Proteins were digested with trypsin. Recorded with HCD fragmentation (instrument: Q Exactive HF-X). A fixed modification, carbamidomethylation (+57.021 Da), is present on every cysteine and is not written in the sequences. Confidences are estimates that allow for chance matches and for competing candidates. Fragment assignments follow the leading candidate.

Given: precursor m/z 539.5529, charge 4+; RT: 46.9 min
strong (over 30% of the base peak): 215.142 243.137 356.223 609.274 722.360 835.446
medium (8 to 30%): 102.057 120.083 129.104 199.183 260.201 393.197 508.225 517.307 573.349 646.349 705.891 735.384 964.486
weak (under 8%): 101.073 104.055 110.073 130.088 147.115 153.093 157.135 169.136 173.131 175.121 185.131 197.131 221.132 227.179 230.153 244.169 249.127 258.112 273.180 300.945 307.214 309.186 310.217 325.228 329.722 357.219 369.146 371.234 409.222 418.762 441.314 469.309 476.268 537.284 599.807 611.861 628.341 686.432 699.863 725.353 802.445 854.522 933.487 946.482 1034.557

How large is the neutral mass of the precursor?
Computed: 2154.182 Da. Method: (m/z − 1.00728) × 4.

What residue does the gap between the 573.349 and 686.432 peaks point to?
A gap of 113.083 fits leucine or isoleucine (L/I), residue mass 113.084.

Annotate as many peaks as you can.
147.115 is y1 +K, 260.201 is y2 +L, 517.307 is y5 +GAE, 646.349 is y6 +E, 802.445 is y8 +GV, 933.487 is y9 +M, 599.807 is y11^2 +HQ, 699.863 is y13^2 +SL, 735.384 is y14^2 +A, 249.127 is b2 +FT, 573.349 is b5 +KPV, 686.432 is b6 +I, 611.861 is b11^2, 705.891 is b13^2 +MG, 129.104 is y1-18, 130.088 is y1-17, 371.234 is y3-18, 628.341 is y6-18, 221.132 is a2, 101.073 is imm(Q), 102.057 is imm(E), 104.055 is imm(M), 110.073 is imm(H), 120.083 is imm(F)

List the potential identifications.
  FTKPVIASLHQMGVEGAELK	99%